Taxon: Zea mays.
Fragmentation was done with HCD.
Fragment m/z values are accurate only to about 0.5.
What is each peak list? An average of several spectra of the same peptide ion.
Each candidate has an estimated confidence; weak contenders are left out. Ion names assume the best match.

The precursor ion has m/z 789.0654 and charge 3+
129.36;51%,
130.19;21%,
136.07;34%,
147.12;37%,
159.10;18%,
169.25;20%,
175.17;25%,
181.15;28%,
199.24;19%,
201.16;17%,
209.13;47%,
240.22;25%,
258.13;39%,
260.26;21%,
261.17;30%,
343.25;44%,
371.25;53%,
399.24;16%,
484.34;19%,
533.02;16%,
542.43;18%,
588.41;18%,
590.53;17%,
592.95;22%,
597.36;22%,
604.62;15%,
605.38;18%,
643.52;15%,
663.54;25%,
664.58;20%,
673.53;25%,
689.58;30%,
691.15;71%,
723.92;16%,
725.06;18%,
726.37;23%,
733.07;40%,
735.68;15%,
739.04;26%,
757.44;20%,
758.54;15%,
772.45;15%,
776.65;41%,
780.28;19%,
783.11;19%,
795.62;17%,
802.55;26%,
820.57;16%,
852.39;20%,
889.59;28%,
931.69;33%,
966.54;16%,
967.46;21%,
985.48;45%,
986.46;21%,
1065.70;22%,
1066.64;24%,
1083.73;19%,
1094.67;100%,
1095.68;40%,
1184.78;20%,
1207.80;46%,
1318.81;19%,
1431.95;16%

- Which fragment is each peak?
  y1+ +K at 147.12, y3+ +GG at 261.17, y7+ at 663.54, y8+ +I at 776.65, y9+ +I at 889.59, y11+ +GH at 1083.73, y12+ +T at 1184.78, y12++ at 592.95, y14++ +PV at 691.15, y17++ +GSD at 820.57, b2+ +HA at 209.13, b5+ +GSM at 484.34, b6+ +I at 597.36, b7+ +E at 726.37, b10+ +GSD at 985.48, b15++ at 739.04, b16++ +I at 795.62, y11-H2O+ at 1065.70, y11-NH3+ at 1066.64, b10-H2O+ at 967.46, a2+ at 181.15, b9-H2O+ or b17++ at 852.39, b10+ iso1 at 986.46

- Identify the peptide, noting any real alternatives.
  HAGSMIEGSDPVTGHIISTTIGGK
Assignment confidence: 0.99